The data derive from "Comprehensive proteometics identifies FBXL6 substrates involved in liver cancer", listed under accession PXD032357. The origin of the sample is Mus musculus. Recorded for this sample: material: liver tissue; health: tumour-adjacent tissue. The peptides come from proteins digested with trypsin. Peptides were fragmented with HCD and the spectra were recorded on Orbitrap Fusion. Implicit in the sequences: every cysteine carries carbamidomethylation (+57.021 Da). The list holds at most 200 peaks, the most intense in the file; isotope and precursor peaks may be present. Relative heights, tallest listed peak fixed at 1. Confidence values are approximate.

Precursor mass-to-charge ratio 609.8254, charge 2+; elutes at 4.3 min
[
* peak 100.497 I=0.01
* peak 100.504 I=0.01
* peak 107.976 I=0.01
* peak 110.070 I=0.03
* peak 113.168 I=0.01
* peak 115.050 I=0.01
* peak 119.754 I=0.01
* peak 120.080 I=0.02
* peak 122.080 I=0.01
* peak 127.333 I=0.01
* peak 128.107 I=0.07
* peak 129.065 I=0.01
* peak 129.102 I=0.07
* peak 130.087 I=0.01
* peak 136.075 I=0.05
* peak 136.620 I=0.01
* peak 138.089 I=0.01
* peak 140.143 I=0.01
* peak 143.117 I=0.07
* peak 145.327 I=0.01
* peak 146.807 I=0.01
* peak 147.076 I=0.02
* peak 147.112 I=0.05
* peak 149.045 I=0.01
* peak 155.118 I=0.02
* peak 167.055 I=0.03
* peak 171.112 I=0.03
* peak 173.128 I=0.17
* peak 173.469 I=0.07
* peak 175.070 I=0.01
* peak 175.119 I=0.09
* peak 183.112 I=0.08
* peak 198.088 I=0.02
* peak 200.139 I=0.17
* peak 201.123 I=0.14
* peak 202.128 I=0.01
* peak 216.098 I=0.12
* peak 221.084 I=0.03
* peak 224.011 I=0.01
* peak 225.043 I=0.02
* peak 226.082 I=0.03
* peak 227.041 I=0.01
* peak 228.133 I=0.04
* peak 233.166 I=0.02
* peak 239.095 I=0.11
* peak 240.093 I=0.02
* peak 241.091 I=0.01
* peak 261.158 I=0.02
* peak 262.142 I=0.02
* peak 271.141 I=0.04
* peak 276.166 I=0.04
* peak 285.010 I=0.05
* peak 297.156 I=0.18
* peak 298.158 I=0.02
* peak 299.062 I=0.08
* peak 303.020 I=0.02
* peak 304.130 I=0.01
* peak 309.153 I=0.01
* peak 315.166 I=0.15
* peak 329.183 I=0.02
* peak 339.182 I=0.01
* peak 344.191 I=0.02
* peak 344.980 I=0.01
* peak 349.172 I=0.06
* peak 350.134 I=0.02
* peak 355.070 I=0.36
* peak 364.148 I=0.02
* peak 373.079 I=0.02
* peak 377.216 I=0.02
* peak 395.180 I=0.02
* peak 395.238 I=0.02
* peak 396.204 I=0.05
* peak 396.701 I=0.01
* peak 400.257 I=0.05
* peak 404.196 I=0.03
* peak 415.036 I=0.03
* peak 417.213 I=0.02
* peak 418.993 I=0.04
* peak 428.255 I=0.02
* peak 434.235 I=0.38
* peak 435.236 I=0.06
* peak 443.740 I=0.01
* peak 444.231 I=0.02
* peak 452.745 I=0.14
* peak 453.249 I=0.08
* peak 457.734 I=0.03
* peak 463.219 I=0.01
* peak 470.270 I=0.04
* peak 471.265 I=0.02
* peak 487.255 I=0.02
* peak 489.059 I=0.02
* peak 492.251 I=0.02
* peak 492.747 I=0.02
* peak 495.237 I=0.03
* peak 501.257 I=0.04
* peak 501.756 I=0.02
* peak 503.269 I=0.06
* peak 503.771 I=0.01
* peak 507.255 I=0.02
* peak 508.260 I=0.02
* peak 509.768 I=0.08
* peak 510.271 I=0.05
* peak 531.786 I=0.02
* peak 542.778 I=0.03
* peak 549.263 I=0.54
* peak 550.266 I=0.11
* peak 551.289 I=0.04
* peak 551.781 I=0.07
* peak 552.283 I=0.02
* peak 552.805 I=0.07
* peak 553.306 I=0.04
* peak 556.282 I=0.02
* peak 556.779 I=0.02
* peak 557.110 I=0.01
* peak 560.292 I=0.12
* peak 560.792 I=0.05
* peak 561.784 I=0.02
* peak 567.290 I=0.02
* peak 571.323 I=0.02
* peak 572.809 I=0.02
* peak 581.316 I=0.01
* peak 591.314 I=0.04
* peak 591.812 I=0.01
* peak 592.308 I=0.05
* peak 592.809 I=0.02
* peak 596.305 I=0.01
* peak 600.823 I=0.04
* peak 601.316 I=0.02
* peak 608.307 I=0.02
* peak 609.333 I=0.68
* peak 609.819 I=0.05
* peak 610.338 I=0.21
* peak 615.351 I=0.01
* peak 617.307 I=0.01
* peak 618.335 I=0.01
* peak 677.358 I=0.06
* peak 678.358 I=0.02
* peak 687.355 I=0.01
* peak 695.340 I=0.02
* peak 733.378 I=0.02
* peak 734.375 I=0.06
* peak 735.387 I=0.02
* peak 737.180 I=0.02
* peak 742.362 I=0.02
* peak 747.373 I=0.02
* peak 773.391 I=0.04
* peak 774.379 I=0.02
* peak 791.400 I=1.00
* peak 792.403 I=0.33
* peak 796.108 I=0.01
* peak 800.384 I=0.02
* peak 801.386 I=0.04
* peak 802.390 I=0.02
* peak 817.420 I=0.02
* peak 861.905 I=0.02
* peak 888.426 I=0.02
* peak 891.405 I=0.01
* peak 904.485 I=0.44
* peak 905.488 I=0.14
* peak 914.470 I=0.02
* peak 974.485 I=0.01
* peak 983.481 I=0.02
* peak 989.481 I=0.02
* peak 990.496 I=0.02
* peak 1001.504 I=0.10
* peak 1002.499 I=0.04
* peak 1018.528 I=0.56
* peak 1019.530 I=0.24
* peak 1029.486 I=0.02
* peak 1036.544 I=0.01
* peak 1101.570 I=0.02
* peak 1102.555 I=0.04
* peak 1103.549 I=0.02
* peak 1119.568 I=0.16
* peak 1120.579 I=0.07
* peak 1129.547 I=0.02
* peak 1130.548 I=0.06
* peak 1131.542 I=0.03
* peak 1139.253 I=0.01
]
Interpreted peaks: 175.119 -> y1+, 276.166 -> y2+, 377.216 -> y3+, 434.235 -> y4+, 549.263 -> y5+, 791.400 -> y6+, 396.204 -> y6++, 904.485 -> y7+, 452.745 -> y7++, 1018.528 -> y8+, 509.768 -> y8++, 1119.568 -> y9+, 560.292 -> y9++, 201.123 -> b2+, 315.166 -> b3+, 428.255 -> b4+, 417.213 -> y4-NH3+, 773.391 -> y6-H2O+, 774.379 -> y6-NH3+, 443.740 -> y7-H2O++, 444.231 -> y7-NH3++, 1001.504 -> y8-NH3+, 501.257 -> y8-NH3++, 1101.570 -> y9-H2O+, 1102.555 -> y9-NH3+, 551.289 -> y9-H2O++, 551.781 -> y9-NH3++, 183.112 -> b2-H2O+, 297.156 -> b3-H2O+, 173.128 -> a2+, 400.257 -> a4+, 600.823 -> prec-H2O++, 601.316 -> prec-NH3++, 198.088 -> TN-H2O internal, 200.139 -> NI-CO internal, 216.098 -> TN internal, 228.133 -> NI internal, 329.183 -> TNI internal, 470.270 -> NIK[GG] internal, 571.323 -> TNIK[GG] internal, 202.128 -> b2+ 13C, 298.158 -> b3-H2O+ 13C, 435.236 -> y4+ 13C, 453.249 -> y7++ 13C, 501.756 -> y8-NH3++ 13C, 510.271 -> y8++ 13C, 550.266 -> y5+ 13C, 552.283 -> y9-NH3++ 13C, 560.792 -> y9++ 13C, 792.403 -> y6+ 13C, 905.488 -> y7+ 13C, 1002.499 -> y8-NH3+ 13C, 1019.530 -> y8+ 13C, 1103.549 -> y9-NH3+ 13C, 1120.579 -> y9+ 13C
Peptide: VTNIK[GG]DGTTR (0.99)
PTMs: a diglycine remnant of ubiquitin on K5; Chemical formula: C49H87N17O19; Theoretical neutral mass: 1217.6364 Da; Share of listed intensity explained: 61%; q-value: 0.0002